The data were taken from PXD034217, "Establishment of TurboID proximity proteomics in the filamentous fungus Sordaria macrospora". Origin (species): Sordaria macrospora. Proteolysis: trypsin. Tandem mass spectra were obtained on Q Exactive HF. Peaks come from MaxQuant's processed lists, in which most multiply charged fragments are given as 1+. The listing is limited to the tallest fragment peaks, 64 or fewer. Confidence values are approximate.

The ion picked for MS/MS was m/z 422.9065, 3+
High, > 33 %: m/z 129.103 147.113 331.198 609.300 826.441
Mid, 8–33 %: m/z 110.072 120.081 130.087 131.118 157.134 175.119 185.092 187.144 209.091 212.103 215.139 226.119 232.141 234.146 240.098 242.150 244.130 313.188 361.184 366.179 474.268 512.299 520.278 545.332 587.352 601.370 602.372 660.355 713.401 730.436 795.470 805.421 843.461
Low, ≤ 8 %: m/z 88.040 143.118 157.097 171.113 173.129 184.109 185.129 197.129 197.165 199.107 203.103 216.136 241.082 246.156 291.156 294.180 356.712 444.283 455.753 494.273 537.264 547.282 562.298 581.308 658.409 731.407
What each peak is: 147.11 is y1 +K, 234.15 is y2 +S, 331.20 is y3 +P, 444.28 is y4 +I, 545.33 is y5 +T, 658.41 is y6 +I, 795.47 is y7 +H, 455.75 is y8²⁺ +D, 512.30 is y9²⁺ +I, 244.13 is b2 +DK, 609.30 is b5 +IDH, 129.10 is y1-H2O, 130.09 is y1-NH3, 313.19 is y3-H2O, 157.10 is y3-H2O²⁺, 226.12 is b2-H2O, 805.42 is b7-H2O, 88.04 is a1, 216.14 is a2, 581.31 is a5, 366.18 is internal IDH, 494.27 is internal KIDH, 110.07 is imm(H)
Hits:
- DKIDHITIPSK (99%)
Modified residues: none | Theoretical neutral mass: 1265.6980 Da | Mass error: -0.2 ppm | Share of listed intensity explained: 50% | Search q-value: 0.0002 | Organism: Sordaria macrospora | Residues whose order the peaks leave open: D1-K2